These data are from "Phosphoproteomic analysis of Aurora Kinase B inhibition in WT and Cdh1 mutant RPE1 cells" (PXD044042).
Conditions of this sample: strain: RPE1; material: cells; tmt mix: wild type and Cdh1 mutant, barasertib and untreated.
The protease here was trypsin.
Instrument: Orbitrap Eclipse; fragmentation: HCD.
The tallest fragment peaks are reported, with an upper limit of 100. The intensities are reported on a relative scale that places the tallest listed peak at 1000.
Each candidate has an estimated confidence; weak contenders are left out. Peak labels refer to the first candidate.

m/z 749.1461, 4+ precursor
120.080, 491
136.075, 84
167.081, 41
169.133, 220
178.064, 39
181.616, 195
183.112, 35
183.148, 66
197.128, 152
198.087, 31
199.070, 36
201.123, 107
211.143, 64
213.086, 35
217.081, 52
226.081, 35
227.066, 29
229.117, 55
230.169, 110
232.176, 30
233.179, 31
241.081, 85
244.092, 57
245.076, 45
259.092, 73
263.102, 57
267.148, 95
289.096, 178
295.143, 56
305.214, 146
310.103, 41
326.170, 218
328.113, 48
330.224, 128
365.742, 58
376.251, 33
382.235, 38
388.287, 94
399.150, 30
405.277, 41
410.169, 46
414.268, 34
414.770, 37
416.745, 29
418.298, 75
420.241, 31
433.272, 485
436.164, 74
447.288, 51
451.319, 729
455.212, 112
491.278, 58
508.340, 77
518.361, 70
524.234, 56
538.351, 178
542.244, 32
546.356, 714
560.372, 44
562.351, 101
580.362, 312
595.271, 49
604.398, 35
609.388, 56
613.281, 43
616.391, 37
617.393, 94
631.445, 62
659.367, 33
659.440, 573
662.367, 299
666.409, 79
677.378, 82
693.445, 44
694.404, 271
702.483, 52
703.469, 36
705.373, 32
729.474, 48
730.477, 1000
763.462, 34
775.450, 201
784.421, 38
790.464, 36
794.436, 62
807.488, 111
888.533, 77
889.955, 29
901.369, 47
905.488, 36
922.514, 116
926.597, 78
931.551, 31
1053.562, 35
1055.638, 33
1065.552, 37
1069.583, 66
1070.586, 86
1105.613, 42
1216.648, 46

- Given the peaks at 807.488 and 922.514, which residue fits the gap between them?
  The difference is 115.026, which corresponds to aspartate (D), residue mass 115.027.

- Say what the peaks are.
  imm F (120.080), int(PV-CO) (169.133), int(PV) (197.128), int(ES-H2O) (199.070), int(VE-CO) (201.123), int(ES) (217.081), int(NE-H2O) (226.081), int(VE) (229.117), int(EE-H2O) (241.081), int(NE) (244.092), int(EE) (259.092), int(FD) (263.102), int(FF-CO) (267.148), int(C(+57.02)Q) (289.096), int(FF) (295.143), tag ion (305.214), int(PVE) (326.170), a1 (405.277), int(FFD) (410.169), b1 (433.272), int(C(+57.02)QF) (436.164), y1 (451.319), int(PVEE) (455.212), a2 (518.361), int(PVEES) (542.244), b2 (546.356), y2-H2O (562.351), y2 (580.362), int(PVEESA) (613.281), a3 (631.445), b3 (659.440), y3-NH3 (677.378), y3 (694.404), a4 (702.483), b4 (730.477), y4-NH3 (790.464), y4 (807.488), y5-NH3 (905.488), y5 (922.514), b6 (926.597), b7 (1055.638), y6 (1069.583), y6 isotope (1070.586), y7 (1216.648)

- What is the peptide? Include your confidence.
  (+304.21)-QILAPVEESAC(+57.02)QFFFDLNEK(+304.21)
Posterior probability: 0.99
Runners-up: n/a

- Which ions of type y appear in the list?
  y1, y2, y3, y4, y5, y6 and y7.